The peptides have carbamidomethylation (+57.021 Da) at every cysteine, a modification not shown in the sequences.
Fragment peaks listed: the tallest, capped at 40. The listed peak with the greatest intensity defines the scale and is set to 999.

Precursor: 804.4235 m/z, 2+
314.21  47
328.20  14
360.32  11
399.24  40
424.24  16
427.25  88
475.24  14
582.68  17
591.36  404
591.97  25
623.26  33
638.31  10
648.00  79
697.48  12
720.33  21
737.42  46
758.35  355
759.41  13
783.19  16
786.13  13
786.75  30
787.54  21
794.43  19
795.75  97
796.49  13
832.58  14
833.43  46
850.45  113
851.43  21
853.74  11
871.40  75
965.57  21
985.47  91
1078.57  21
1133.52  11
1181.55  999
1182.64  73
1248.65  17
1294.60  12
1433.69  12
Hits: no peptide assigned

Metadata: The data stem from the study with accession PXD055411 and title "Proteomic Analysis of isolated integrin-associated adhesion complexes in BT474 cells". The biological material was derived from Homo sapiens. Measurements were performed with LTQ FT as the instrument. Fragments were measured at unit resolution, so match them within 0.5 m/z.